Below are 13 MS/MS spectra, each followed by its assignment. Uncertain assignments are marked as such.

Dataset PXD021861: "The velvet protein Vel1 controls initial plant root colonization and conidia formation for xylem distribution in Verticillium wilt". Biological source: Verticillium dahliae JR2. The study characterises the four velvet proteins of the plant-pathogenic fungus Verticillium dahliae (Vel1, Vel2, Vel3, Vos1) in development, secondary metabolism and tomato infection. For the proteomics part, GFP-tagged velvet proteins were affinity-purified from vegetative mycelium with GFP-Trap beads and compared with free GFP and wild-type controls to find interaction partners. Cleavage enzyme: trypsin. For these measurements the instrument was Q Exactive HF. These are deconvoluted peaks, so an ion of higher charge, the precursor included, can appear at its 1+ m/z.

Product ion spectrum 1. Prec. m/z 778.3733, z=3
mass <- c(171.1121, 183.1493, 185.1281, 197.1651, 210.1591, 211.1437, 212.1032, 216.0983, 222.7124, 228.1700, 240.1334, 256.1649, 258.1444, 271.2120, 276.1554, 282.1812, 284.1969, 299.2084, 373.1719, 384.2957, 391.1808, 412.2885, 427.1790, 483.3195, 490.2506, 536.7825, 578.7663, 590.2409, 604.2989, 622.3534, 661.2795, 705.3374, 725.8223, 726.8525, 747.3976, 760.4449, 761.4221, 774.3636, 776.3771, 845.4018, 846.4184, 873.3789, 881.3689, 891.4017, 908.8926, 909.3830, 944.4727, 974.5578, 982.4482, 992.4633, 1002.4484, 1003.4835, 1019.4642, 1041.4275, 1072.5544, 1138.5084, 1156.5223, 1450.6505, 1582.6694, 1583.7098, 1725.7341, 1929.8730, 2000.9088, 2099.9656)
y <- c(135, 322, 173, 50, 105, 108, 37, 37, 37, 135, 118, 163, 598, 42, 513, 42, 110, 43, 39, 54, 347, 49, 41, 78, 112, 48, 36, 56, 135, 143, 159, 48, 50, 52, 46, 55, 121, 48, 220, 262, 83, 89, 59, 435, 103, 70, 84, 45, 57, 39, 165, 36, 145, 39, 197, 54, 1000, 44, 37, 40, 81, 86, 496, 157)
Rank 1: no reliable match
Measured neutral mass: 2332.098 Da

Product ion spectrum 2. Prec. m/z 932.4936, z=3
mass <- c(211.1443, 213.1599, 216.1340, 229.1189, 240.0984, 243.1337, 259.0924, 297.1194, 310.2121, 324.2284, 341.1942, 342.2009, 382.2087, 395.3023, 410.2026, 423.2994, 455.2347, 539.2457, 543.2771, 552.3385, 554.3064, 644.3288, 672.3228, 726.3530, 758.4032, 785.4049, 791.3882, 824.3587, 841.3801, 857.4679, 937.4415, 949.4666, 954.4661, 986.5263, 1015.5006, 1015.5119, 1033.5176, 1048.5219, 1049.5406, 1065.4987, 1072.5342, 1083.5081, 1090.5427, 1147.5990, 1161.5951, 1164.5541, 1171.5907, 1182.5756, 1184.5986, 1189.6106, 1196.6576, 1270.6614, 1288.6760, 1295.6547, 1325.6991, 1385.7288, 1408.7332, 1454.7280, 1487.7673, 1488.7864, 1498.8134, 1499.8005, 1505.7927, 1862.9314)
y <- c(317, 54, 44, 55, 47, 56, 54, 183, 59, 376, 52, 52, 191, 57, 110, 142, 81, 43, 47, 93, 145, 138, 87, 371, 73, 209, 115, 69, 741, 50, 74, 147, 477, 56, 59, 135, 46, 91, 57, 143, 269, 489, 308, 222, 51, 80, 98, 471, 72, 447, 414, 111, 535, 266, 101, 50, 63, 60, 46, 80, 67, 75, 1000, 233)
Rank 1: not identified
Measured neutral mass: 2794.459 Da

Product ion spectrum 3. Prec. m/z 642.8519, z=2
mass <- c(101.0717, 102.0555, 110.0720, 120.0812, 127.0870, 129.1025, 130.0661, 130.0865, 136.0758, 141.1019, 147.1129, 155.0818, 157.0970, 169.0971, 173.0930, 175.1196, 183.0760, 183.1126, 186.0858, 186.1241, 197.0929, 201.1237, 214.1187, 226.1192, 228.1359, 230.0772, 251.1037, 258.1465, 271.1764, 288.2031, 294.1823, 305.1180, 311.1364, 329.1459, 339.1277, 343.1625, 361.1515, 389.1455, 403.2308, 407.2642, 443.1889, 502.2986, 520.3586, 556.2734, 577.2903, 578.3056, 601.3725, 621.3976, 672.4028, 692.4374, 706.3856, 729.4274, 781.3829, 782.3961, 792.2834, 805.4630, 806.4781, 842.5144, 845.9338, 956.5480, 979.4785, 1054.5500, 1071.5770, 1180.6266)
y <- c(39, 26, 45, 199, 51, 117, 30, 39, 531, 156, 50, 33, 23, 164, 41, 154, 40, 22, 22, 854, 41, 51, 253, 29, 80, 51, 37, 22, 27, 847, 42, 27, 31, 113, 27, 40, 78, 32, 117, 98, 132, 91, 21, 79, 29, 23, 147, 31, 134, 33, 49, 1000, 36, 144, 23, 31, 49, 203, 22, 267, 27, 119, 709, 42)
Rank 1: unassigned
Measured neutral mass: 1283.689 Da

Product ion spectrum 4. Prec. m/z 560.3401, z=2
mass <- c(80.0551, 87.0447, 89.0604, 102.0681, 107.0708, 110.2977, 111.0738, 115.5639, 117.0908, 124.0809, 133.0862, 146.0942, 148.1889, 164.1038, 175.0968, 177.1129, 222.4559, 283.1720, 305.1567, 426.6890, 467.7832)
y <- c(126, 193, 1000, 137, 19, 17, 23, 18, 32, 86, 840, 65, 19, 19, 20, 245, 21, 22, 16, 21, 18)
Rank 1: no confident match
Measured neutral mass: 1118.666 Da

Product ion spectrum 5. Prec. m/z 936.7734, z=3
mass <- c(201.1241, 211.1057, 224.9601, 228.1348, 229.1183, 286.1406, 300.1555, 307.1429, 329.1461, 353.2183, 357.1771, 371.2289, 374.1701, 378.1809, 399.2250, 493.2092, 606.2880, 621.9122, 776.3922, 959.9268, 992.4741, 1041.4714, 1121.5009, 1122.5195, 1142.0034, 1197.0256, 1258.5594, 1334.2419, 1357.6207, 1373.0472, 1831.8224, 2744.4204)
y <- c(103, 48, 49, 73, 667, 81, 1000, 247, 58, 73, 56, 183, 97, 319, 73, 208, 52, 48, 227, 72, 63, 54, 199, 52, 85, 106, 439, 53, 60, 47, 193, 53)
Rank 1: unassigned
Measured neutral mass: 2807.298 Da

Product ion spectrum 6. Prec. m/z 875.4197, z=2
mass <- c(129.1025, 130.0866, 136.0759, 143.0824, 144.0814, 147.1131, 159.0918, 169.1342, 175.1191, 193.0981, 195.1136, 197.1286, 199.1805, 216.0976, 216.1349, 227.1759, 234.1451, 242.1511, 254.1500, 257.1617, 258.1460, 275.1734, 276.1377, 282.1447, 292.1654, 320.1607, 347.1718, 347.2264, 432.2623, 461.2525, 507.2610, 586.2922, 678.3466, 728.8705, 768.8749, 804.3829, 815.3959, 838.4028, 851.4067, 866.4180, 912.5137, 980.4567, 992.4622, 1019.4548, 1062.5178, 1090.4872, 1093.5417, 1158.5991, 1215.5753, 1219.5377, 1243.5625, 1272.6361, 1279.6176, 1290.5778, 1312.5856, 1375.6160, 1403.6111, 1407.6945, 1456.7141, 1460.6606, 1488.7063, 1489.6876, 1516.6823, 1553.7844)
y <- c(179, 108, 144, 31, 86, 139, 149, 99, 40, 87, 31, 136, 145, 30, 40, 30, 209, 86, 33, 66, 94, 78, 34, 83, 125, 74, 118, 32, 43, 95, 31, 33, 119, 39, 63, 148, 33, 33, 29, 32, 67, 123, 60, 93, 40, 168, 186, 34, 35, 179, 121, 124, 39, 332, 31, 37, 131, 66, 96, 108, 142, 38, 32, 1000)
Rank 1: no reliable match
Measured neutral mass: 1748.825 Da

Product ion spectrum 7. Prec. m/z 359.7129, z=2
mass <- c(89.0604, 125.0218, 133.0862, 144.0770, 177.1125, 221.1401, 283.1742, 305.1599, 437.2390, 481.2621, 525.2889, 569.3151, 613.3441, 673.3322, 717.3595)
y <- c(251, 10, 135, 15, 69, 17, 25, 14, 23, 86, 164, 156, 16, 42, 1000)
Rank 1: none found
Measured neutral mass: 717.411 Da

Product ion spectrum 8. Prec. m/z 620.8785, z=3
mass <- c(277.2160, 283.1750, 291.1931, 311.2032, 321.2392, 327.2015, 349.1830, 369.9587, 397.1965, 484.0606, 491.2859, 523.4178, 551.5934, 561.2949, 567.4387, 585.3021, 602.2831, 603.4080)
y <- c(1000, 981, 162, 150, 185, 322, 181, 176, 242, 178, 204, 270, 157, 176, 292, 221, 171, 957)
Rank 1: unassigned
Measured neutral mass: 1859.614 Da

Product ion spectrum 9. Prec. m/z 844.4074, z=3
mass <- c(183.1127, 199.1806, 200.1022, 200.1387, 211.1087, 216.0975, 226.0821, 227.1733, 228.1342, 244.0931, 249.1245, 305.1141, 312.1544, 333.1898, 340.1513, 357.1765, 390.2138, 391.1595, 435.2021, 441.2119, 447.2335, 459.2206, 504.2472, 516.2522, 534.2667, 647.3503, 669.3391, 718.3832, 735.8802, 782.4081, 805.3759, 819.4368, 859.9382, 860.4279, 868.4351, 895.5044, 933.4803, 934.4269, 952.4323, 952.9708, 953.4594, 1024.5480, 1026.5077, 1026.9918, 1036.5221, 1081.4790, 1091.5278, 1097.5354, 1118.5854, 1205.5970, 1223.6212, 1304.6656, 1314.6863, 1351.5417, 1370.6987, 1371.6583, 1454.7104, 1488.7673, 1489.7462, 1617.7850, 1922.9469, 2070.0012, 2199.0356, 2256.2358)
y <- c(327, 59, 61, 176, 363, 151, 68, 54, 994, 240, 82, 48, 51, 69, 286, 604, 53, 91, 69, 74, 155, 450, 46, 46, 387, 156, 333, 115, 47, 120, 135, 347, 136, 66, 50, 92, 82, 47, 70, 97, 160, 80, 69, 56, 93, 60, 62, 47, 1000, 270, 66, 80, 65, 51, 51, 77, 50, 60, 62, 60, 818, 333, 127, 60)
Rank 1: unassigned
Measured neutral mass: 2530.200 Da

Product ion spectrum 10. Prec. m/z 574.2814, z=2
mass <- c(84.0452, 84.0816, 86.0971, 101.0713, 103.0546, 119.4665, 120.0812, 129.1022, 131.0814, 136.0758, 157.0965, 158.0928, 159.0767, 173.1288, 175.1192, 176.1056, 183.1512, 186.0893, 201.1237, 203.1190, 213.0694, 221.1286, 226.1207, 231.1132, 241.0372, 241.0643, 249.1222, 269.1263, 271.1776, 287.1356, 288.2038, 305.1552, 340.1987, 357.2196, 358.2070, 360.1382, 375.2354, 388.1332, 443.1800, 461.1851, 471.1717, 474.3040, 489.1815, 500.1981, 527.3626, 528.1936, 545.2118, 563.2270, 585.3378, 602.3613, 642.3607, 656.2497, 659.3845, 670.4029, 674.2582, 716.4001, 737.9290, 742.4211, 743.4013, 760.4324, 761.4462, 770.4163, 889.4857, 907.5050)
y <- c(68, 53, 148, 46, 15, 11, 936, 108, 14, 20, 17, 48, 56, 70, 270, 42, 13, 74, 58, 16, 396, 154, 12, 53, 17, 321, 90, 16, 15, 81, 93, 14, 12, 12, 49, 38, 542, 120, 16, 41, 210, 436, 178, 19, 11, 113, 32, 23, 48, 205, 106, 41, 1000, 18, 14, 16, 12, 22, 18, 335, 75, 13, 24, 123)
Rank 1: no reliable match
Measured neutral mass: 1146.548 Da

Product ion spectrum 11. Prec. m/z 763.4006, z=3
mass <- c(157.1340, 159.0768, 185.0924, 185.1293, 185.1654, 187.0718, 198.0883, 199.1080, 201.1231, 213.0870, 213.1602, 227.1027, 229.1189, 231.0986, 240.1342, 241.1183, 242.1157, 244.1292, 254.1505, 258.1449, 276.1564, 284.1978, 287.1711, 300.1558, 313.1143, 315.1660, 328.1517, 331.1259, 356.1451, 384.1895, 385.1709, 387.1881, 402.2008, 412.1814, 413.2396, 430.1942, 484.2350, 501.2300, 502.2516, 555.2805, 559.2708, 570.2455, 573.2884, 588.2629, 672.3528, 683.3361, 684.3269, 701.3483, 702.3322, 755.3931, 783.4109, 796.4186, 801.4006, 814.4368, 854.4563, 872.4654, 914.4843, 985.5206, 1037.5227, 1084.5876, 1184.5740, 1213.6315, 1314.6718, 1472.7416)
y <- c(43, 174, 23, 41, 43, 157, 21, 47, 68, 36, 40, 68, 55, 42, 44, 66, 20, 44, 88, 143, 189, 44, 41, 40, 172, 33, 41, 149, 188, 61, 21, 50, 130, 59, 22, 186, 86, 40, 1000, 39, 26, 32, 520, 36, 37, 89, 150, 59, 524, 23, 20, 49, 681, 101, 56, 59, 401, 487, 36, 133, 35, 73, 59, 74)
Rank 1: EGVNTSGRNLFTLVVPRGDEK
Probability: 35%
Other possibilities: none
Measured neutral mass: 2287.180 Da
Peak assignments: 276.16 [y2], 430.19 [y4-H2O], 159.08 [a2], 187.07 [b2], 684.33 [y6-NH3], 258.14 [a3], 402.20 [internal VNTS], 701.35 [y6], 501.23 [b5], 588.26 [b6], 315.17 [internal VNT], 570.25 [b6-H2O], 783.41 [y7-NH3]

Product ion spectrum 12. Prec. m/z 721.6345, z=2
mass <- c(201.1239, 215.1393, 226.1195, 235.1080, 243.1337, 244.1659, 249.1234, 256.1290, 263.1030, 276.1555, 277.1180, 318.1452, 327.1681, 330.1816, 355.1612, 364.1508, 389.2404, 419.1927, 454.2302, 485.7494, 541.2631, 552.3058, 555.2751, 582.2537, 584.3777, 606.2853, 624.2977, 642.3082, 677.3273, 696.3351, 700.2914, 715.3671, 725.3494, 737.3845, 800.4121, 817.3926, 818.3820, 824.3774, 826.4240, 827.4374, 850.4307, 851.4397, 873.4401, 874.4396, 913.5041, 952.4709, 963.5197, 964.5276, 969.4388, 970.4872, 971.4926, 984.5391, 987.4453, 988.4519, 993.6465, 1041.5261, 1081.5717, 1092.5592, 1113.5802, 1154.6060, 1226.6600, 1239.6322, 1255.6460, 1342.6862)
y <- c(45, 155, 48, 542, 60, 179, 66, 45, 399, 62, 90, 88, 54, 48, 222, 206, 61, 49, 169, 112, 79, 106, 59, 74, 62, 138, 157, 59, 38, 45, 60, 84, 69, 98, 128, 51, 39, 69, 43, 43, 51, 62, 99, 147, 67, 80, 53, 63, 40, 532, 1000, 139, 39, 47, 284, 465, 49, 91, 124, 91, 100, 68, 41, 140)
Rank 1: no peptide assigned
Measured neutral mass: 1441.254 Da

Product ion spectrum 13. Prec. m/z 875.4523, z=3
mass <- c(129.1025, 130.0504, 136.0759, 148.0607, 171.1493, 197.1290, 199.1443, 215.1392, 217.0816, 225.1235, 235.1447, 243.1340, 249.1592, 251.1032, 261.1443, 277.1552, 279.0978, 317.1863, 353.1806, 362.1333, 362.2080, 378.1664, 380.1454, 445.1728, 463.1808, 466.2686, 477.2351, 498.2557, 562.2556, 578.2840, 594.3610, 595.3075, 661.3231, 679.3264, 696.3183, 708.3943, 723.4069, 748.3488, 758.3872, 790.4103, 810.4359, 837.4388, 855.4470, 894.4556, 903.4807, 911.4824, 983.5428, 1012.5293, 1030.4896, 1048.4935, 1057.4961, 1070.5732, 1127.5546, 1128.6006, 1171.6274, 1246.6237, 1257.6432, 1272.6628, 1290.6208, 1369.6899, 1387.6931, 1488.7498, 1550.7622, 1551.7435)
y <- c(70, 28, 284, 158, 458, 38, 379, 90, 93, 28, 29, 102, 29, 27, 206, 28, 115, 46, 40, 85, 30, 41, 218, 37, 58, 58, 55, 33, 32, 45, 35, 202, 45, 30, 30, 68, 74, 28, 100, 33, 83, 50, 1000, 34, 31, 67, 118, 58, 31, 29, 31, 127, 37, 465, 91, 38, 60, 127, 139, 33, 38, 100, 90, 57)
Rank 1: none found
Measured neutral mass: 2623.335 Da